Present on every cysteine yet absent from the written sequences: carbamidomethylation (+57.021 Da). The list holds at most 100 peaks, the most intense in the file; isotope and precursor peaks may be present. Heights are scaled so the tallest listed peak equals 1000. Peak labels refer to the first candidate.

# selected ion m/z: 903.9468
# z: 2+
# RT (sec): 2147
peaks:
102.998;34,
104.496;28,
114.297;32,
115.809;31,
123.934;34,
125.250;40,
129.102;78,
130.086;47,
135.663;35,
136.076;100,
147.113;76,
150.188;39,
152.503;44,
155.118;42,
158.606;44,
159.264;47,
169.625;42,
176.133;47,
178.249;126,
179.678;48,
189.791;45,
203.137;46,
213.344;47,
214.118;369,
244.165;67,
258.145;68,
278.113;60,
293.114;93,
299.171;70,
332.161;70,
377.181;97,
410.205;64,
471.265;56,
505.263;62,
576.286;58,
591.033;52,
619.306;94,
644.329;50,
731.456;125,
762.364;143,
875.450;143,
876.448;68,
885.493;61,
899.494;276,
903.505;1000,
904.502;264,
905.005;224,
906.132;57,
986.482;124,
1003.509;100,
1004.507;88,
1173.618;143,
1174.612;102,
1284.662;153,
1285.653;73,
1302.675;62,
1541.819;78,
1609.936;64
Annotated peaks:
ion	m/z
y1-H2O	129.102
y1-NH3	130.086
Y immonium	136.076
y1	147.113
b2	214.118
y2-NH3	258.145
int NY	278.113
int YE	293.114
int QGI	299.171
b3	377.181
y4	505.263
y5	619.306
y6	762.364
y7	875.450
y7 13C	876.448
y8-NH3	986.482
y8	1003.509
y8 13C	1004.507
y10	1173.618
y10 13C	1174.612
y11-NH3	1284.662
Matches: {"VNYEQGIQLE[+14.0157]NETQK": 0.90}
Mods: methylation on E10 | Formula: C77H123N21O29 | Backbone bonds with an ion: 9 of 14 | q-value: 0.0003 | Observed mass: 1805.879 Da

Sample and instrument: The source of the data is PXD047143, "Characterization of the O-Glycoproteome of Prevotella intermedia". The sample under study is from Prevotella intermedia ATCC 25611 = DSM 20706. The sample was digested using trypsin. Mass spectrometer: Orbitrap Fusion Lumos.